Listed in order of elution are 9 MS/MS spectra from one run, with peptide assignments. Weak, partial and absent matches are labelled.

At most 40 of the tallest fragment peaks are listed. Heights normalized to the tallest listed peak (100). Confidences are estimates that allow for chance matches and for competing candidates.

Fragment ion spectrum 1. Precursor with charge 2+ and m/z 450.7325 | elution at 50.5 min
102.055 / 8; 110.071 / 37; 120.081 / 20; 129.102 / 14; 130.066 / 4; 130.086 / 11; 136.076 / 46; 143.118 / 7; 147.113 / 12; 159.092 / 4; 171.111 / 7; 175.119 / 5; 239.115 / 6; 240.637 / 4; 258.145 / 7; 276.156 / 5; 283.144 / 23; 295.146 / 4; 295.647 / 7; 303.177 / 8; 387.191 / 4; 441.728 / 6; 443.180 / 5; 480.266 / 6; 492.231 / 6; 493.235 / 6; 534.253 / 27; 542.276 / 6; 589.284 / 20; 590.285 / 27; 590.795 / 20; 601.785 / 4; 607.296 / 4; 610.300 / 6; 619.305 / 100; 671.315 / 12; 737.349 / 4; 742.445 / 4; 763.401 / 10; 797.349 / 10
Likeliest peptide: HTLSWQ(deam)K
ID confidence: 0.75
Other candidates: another sequence or form 0.25
Fragment annotation:
y1 147.11
y2 276.16
y6 763.40
b2 239.12
y1-H2O 129.10
y1-NH3 130.09
y2-H2O 258.15
b5-H2O 607.30
precursor-H2O²⁺ 441.73
imm. H 110.07
imm. W 159.09

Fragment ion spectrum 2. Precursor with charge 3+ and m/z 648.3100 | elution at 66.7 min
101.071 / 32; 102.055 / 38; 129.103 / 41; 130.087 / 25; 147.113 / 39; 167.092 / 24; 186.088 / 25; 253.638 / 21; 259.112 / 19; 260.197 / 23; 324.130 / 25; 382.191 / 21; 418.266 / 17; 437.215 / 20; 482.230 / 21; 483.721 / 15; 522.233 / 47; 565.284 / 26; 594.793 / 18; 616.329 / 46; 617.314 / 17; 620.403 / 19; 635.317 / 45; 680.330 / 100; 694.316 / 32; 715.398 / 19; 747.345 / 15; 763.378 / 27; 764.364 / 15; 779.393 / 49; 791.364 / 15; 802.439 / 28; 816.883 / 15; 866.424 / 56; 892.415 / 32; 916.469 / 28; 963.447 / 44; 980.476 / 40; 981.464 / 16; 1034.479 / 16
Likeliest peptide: TPH(cam)EIQEANSVDM(ox)SALK
ID confidence: 0.50
Other candidates: (cam)-TPHEIQEANSVDM(ox)SALK 0.10; TPHE(cam)IQEANSVDM(ox)SALK 0.10; another sequence or form 0.30
Fragment annotation for the leading candidate:
y1 147.11
y2 260.20
y4 418.27
y6 680.33
y7 779.39
y8 866.42
y9 980.48
b4 522.23
b5 635.32
b6 763.38
b6²⁺ 382.19
b7 892.42
b8 963.45
b8²⁺ 482.23
y1-H2O 129.10
y1-NH3 130.09
y6-CH4SO 616.33
y7-CH4SO 715.40
y9-CH4SO 916.47
y10-NH3 1034.48
b5-H2O 617.31
internal-AN 186.09
internal-H(cam)E 324.13
internal-H(cam)EI 437.22
internal-PH(cam)EIQE 791.36
imm. Q 101.07
imm. E 102.06

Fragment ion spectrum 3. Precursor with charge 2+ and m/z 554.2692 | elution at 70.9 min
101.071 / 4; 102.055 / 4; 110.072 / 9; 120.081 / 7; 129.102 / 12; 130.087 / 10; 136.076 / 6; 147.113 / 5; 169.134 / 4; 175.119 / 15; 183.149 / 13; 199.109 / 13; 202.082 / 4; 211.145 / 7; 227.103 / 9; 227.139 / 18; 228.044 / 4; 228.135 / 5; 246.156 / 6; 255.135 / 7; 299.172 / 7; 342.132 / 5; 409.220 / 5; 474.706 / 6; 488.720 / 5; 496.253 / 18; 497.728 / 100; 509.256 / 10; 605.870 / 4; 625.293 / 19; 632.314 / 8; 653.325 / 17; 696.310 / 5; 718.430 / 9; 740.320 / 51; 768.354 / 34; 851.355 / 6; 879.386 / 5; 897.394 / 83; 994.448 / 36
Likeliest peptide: no confident match

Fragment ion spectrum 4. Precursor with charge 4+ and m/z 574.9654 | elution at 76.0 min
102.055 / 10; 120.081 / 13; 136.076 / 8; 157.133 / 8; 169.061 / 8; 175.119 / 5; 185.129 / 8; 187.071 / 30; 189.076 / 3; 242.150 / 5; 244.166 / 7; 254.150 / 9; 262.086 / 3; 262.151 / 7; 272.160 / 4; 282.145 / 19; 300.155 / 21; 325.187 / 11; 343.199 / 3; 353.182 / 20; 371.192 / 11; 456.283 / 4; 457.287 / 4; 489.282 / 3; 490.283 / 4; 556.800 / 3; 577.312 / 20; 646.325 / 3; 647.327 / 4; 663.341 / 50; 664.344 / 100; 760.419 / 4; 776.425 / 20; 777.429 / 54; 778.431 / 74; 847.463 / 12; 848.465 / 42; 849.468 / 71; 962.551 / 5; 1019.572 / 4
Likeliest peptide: unassigned

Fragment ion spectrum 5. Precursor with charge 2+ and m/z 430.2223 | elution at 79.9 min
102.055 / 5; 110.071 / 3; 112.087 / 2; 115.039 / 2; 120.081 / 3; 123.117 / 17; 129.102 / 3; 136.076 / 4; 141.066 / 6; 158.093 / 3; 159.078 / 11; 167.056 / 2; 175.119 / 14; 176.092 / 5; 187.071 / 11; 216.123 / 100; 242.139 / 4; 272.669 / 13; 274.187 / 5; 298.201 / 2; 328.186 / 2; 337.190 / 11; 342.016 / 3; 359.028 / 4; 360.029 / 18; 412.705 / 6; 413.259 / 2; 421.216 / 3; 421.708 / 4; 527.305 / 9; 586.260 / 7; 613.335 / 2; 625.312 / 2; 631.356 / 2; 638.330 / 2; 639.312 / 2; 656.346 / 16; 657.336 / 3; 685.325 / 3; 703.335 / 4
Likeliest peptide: GEENRVR
ID confidence: 0.95
Formula: C33H58N14O13
Precursor mass error: -0.8 ppm
Protein match: Cytochrome b-c1 complex subunit 2, mitochondrial (QCR2, P07257)
Residues: 226-232
Organism: Saccharomyces cerevisiae
Residues whose order the peaks leave open: G1-E2, N4-R5
Fragment annotation:
y1 175.12
y2 274.19
y4²⁺ 272.67
y5²⁺ 337.19
b2 187.07
b5 586.26
b6 685.33
y1-NH3 158.09
y3-NH3 413.26
y4-NH3 527.31
y5-NH3 656.35
y5-H2O²⁺ 328.19
a2 159.08
a6 657.34
precursor-H2O²⁺ 421.22
precursor-NH3²⁺ 421.71
imm. E 102.06
imm. R-NH3 112.09

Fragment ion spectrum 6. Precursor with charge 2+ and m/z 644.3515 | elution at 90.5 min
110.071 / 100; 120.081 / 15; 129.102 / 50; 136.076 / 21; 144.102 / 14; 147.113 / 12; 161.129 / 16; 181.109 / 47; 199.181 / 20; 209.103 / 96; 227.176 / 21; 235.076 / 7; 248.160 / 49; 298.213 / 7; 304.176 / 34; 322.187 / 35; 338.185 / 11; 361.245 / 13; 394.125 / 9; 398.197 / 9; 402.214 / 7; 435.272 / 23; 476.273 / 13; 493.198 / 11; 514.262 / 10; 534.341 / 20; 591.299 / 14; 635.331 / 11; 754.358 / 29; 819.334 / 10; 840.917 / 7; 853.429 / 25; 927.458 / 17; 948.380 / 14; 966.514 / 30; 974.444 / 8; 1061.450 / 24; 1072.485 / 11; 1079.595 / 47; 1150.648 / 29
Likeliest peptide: not identified

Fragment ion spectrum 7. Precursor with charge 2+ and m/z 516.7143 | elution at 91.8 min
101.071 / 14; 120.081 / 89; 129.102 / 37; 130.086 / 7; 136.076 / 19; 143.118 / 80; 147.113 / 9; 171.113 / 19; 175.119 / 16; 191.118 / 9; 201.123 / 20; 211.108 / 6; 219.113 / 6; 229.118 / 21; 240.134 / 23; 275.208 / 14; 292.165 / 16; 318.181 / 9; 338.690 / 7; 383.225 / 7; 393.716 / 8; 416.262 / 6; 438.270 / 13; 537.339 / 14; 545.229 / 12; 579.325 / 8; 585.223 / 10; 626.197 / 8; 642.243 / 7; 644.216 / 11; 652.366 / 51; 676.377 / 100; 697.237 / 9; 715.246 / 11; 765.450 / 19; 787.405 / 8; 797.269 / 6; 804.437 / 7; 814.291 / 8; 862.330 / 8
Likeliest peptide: GIFAGDINSD and an aluminium ion in place of three protons (+23.958 Da), position not fixed by the fragments
ID confidence: 0.40
Other candidates: another sequence or form 0.60
Fragment annotation:
y6 644.22
y7 715.25
b2 171.11
b3 318.18
b6 585.22
y6-H2O 626.20
y7-H2O 697.24
a2 143.12
imm. F 120.08

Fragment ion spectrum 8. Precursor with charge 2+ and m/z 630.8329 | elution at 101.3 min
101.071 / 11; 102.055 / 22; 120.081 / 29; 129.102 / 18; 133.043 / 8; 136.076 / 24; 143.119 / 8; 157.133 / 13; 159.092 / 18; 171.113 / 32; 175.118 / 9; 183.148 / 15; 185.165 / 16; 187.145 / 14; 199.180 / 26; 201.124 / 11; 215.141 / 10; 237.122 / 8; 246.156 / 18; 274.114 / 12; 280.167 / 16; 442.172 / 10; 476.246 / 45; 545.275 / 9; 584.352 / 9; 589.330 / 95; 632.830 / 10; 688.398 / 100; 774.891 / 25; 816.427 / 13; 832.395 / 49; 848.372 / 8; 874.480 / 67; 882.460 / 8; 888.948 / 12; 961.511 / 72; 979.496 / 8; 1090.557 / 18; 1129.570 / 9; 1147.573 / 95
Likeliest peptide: IGESWVITE(me)GR
ID confidence: 0.80
Other candidates: IGESWVITEGR(me) 0.05; another sequence or form 0.15
Protein match: Cytochrome c oxidase subunit 26, mitochondrial (COX26, Q2V2P9)
Residues: 24-34
Organism: Saccharomyces cerevisiae
Fragment annotation for the leading candidate:
y1 175.12
y4 476.25
y5 589.33
y6 688.40
y7 874.48
y8 961.51
y9 1090.56
y10 1147.57
b2 171.11
y10-H2O 1129.57
a2 143.12
internal-IT-CO 187.15
internal-IT 215.14
imm. E 102.06
imm. W 159.09

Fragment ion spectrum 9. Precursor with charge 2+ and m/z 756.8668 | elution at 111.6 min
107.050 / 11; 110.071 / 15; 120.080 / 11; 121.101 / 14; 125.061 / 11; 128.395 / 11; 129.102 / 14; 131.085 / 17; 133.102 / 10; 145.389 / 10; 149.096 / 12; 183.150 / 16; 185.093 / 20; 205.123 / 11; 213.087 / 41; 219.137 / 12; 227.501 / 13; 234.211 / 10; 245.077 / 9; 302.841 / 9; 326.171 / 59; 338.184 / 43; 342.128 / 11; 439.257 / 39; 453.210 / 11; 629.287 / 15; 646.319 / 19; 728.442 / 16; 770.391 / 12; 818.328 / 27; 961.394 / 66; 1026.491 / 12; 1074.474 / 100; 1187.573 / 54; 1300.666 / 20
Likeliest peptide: DPIIIE(me)SYDDYR
ID confidence: 0.90
Formula: C68H101N15O24
Precursor mass error: +3.1 ppm
Protein match: Cytochrome c oxidase subunit 4, mitochondrial (COX4, P04037)
Residues: 96-107
Organism: Saccharomyces cerevisiae
Residues whose order the peaks leave open: D1-P2, S7-D9, Y11-R12
Fragment annotation:
y2 338.18
y3 453.21
y6 818.33
y7 961.39
y8 1074.47
y9 1187.57
b2 213.09
b3 326.17
b4 439.26
a2 185.09

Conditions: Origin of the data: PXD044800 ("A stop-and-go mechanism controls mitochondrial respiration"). The sample originates from Saccharomyces cerevisiae. The study asks how assembly of respiratory complex IV and ATP synthase (complex V) is coordinated in yeast mitochondria, identifying the protein Mra1 as a brake on complex IV assembly. Mitochondria from wild-type and knockout yeast were analysed by complexome profiling (blue-native gel slices) and by differential label-free proteomics of triplicate mitochondrial preparations. Sample details: material: mitochondria. Enzymatic digestion was performed using trypsin. The peptides were measured on Orbitrap Exploris 480.